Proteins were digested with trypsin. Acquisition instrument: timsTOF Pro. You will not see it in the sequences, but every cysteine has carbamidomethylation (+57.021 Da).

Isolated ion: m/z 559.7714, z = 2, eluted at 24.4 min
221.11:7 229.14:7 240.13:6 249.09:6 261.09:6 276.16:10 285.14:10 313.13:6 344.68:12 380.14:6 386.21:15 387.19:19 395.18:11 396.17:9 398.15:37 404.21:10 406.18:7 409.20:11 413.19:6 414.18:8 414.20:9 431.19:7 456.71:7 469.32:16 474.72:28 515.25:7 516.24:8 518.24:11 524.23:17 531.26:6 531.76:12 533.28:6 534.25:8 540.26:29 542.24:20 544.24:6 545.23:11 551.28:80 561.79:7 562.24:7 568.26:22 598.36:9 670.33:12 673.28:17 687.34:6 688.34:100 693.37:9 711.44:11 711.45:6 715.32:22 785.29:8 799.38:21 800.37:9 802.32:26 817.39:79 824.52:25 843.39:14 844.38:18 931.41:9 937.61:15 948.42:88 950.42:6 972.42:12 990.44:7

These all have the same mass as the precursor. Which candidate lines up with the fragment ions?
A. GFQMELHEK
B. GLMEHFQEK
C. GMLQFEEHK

Option B: GLMEHFQEK.

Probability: 0.99
Peak labels:
m/z 688.34: y5
m/z 948.42: y7
m/z 551.28: y4
m/z 817.39: y6
m/z 398.15: int MEH
m/z 540.26: a5
m/z 474.72: y7++
m/z 568.26: b5
m/z 715.32: b6
m/z 799.38: y6-H2O
m/z 542.24: int EHFQ
m/z 387.19: y3-NH3
m/z 386.21: y3-H2O
m/z 843.39: b7
m/z 344.68: y5++
m/z 972.42: b8
m/z 670.33: y5-H2O
m/z 409.20: y6++
m/z 276.16: y2
m/z 404.21: y3
m/z 285.14: int HF
m/z 396.17: int EHF-H2O
m/z 800.37: y6-NH3
m/z 414.18: int EHF
m/z 534.25: y4-NH3
m/z 431.19: b4
m/z 533.28: y4-H2O
m/z 413.19: int HFQ
m/z 531.26: y8++
m/z 261.09: int ME